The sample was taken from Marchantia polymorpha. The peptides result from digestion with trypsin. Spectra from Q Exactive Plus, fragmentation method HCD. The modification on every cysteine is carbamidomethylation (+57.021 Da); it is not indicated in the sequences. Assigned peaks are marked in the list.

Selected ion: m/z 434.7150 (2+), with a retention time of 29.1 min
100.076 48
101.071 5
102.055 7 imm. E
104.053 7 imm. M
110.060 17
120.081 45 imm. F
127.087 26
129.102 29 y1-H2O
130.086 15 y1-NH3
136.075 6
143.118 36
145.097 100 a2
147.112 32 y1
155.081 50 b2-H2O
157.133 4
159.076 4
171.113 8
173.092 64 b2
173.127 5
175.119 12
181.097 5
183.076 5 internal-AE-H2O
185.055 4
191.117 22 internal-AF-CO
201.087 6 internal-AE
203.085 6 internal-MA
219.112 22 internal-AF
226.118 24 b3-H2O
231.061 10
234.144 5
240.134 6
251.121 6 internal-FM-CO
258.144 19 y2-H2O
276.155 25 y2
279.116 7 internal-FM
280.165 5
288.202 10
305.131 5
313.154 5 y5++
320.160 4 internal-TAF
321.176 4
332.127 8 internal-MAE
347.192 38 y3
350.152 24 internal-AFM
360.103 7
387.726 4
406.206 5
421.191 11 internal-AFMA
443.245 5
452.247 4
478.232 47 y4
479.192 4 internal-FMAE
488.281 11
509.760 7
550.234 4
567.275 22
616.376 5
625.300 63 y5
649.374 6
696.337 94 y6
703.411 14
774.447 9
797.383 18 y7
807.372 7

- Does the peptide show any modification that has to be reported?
  No, there is none to report.

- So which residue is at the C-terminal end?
  K = lysine.

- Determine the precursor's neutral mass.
  Take the m/z, subtract 1.00728, multiply what remains by 2, and you get 867.415 Da.

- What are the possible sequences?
  ATAFMAEK
Chance of being right: 99%

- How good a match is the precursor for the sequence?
  -0.7 ppm, based on a calculated m/z of 434.7153.

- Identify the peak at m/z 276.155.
  The m/z 276.155 peak is y2, meaning the last 2 residues (EK), charge 1+.